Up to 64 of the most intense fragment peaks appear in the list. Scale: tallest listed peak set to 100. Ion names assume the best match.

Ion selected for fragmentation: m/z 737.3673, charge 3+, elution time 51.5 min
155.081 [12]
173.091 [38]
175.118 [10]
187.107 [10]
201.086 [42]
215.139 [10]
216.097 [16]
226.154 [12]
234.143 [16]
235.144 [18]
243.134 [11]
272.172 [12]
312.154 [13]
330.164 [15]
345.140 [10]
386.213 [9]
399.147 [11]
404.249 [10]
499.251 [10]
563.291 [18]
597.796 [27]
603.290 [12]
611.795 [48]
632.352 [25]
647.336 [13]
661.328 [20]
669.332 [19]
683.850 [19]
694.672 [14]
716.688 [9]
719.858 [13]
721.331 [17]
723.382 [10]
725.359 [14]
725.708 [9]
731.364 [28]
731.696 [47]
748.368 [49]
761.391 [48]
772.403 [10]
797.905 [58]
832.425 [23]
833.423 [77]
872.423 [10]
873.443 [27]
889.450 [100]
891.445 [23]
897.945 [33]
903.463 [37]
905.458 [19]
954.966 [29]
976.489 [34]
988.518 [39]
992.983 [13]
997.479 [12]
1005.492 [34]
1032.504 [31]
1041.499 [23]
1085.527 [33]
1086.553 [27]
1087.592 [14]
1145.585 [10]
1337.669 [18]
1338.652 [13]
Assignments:
y1 +R 175.118
y2 +P 272.172
y3 +N 386.213
y5 +FV 632.352
y6 +E 761.391
y7 +Q 889.450
y8 +V 988.518
y9²⁺ +H 563.291
y11 +PD 1337.669
y11²⁺ 669.332
y12²⁺ +T 719.858
y17²⁺ 992.983
y18²⁺ +P 1041.499
y18³⁺ 694.672
b2 +KP 226.154
b7 772.403
b8 +T 873.443
b10 +PD 1085.527
b11²⁺ +H 611.795
b12²⁺ +V 661.328
b13²⁺ +Q 725.359
y7-NH3 872.423
y18-H2O²⁺ 1032.504
precursor-H2O³⁺ 731.364
precursor-NH3³⁺ 731.696
int. PG 155.081
Top hit: KPGFENVTPDHVQEFVNPR, fairly confident, 90%
Formula: C99H148N28O30; Theoretical neutral mass: 2209.0916 Da; Mass error: -5.2 ppm; Backbone bonds with an ion: 12 of 18; Protein's organism: Nasonia vitripennis; Order taken from the database: G3-V7, P9-D10, F15-V16

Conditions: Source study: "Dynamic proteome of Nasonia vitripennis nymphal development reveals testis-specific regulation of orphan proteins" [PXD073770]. The sample was sourced from Nasonia vitripennis. The digesting enzyme was trypsin. Instrument = Q Exactive HF.